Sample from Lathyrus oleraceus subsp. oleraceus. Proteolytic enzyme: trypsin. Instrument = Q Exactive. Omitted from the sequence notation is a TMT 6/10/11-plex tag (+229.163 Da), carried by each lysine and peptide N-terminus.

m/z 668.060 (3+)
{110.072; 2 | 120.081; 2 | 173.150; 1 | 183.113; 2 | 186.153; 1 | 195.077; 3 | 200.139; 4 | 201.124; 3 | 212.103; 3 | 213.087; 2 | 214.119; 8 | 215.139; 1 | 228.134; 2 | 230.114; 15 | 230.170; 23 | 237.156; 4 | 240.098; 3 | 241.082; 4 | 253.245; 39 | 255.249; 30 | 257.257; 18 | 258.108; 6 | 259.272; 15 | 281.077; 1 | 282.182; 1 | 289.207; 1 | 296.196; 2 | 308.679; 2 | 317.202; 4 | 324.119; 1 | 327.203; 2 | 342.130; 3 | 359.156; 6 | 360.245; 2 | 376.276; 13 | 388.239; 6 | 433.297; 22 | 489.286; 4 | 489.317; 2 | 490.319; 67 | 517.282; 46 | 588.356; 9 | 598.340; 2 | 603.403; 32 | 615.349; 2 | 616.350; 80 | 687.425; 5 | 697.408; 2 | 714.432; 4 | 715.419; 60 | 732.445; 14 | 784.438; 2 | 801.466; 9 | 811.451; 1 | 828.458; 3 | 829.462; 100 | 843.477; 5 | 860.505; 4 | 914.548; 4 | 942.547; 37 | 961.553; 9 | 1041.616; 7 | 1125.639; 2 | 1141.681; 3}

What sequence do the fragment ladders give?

The precursor m/z of 668.060 at charge 3+ translates to a neutral mass of 2001.158 Da.

Starting from water plus a proton (19.018), the y series reads from the C-terminus:
y1 376.276: +357.258 = K(+229.16)
y2 433.297: +57.021 = G
y3 490.319: +57.022 = G
y4 603.403: +113.084 = L/I
y5 732.445: +129.042 = E
y6 860.505: +128.060 = Q
y7 961.553: +101.048 = T
Intact peptide (MH+) less the final y ion: 1040.61 = a gap of unknown composition

In the b series, reading runs from the N-terminus and begins at a proton (1.007):
b1 317.202: +316.195 = S with the terminal +229.16
b2 388.239: +71.037 = A
b3 517.282: +129.043 = E
b4 616.350: +99.068 = V
b5 715.419: +99.069 = V
b6 829.462: +114.043 = N
b7 942.547: +113.085 = L/I
b8 1041.616: +99.069 = V

The sequence assigned to this spectrum is SAEVVNLVTQELGGK, and its computed mass is 2001.151 Da. The mass differences alone cannot distinguish L from I.

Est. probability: 99%
Assignments:
  183.113 internal-VT-H2O
  200.139 internal-NL-CO
  201.124 internal-VT
  212.103 internal-TQ-H2O
  214.119 internal-VN
  228.134 internal-NL
  230.114 internal-TQ
  230.170 whole tag
  240.098 internal-QE-H2O
  258.108 internal-QE
  289.207 a1
  317.202 b1
  327.203 internal-VNL
  359.156 internal-TQE
  360.245 a2
  376.276 y1
  388.239 b2
  433.297 y2
  489.286 a3
  490.319 y3
  517.282 b3
  588.356 a4
  598.340 b4-H2O
  603.403 y4
  616.350 b4
  687.425 a5
  697.408 b5-H2O
  714.432 y5-H2O
  715.419 b5
  732.445 y5
  801.466 a6
  811.451 b6-H2O
  829.462 b6
  860.505 y6
  914.548 a7
  942.547 b7
  961.553 y7
  1041.616 b8
  1125.639 b9-NH3